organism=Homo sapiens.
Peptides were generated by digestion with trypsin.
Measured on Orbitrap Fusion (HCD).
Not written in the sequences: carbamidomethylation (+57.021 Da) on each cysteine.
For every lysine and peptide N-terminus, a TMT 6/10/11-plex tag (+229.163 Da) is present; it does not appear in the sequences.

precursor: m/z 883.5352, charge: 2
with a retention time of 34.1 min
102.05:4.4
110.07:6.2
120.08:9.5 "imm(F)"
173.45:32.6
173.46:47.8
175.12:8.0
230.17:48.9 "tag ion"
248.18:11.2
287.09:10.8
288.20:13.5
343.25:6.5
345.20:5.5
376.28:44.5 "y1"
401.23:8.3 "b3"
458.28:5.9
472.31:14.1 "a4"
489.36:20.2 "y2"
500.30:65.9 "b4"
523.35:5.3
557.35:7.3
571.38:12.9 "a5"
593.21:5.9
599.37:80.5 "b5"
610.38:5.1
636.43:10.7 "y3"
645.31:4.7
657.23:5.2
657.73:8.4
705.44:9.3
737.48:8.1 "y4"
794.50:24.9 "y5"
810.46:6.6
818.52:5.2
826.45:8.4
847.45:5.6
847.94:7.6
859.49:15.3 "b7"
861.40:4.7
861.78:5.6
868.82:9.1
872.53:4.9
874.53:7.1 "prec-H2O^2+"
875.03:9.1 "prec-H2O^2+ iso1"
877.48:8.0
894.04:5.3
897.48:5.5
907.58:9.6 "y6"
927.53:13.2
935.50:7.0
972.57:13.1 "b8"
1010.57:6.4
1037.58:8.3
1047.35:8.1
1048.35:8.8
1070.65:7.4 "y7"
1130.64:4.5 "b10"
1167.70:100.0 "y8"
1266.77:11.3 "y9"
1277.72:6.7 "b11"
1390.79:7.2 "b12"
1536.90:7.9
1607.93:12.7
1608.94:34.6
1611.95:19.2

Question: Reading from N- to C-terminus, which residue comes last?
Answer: K (lysine).

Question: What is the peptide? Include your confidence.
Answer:
1. GGGVVPYLGTFLK [99%]

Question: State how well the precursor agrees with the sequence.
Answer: The mass error is +0.8 ppm, as the calculated m/z is 883.5345.